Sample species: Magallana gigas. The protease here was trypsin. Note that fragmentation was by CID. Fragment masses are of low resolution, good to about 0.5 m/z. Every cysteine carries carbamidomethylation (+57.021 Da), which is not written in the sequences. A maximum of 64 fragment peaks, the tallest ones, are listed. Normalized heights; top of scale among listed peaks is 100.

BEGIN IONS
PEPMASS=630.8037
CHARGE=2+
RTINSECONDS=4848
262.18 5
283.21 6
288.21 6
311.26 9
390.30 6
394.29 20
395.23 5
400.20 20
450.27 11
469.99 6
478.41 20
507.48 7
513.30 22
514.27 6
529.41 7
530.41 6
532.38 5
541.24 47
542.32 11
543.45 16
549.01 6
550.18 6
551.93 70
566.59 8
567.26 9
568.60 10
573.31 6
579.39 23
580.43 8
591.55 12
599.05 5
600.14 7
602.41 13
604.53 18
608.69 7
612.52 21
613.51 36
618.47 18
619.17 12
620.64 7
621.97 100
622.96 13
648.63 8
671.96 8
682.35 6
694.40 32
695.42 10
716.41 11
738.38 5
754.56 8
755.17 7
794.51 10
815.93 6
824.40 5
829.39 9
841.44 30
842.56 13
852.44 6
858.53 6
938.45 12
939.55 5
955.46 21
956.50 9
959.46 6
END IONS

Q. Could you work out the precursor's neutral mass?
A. Neutral mass = 2 × (m/z − 1.00728) = 1259.593 Da.

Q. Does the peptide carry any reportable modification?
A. Nope.

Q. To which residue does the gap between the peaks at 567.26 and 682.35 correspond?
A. The distance between the peaks is 115.09, which fits the residue mass of aspartate (D), 115.03.

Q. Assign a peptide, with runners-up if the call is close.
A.
#1 GTFNFDEFKR (secure)

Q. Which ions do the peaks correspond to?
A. b3-H2O = 288.21 | y3 = 450.27 | y7(2+) = 478.41 | b5-NH3 = 550.18 | y8(2+) = 551.93 | b5 = 567.26 | y4 = 579.39 | y4 isotope = 580.43 | y9(2+) = 602.41 | precursor-H2O(2+) = 621.97 | b6 = 682.35 | y5 = 694.40 | y5 isotope = 695.42 | y6-NH3 = 824.40 | y6 = 841.44 | y6 isotope = 842.56 | y7-NH3 = 938.45 | y7-NH3 isotope = 939.55 | y7 = 955.46 | y7 isotope = 956.50